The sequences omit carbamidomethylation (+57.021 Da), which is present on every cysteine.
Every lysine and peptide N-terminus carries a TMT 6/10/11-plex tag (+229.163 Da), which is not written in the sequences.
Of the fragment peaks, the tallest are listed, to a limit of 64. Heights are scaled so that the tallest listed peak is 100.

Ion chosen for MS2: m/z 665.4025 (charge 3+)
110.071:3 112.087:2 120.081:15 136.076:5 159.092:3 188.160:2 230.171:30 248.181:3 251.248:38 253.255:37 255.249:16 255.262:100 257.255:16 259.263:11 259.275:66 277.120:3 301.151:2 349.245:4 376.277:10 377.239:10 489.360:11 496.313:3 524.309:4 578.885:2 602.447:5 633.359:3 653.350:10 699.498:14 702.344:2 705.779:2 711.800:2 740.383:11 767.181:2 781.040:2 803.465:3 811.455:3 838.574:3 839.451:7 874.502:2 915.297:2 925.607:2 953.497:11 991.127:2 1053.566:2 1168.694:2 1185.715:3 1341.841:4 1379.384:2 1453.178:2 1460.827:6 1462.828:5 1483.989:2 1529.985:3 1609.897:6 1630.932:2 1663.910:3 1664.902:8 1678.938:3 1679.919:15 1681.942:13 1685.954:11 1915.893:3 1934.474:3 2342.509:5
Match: FFESVNVSRPLLK
Match probability: 99%
Chemical formula: C88[13C]8H154N20[15N]2O23
Monoisotopic mass: 1993.1766 Da
Error: +4.5 ppm
Bond coverage: 10 of 12
Fragment matches: 376.277 (y1) | 489.360 (y2) | 602.447 (y3) | 699.498 (y4) | 1341.841 (y10) | 377.239 (b1) | 524.309 (b2) | 653.350 (b3) | 740.383 (b4) | 839.451 (b5) | 953.497 (b6) | 838.574 (y5-NH3) | 925.607 (y6-NH3) | 349.245 (a1) | 496.313 (a2) | 811.455 (a5) | 301.151 (int(SVN)) | 112.087 (imm. R-NH3) | 120.081 (imm. F) | 230.171 (cleaved tag)

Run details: The origin of the sample is Mytilus galloprovincialis. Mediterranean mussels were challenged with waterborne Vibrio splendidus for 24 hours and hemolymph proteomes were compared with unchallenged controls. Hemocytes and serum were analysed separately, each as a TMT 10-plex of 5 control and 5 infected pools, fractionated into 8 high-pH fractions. The peptides result from digestion with trypsin. Acquired on LTQ Orbitrap Elite.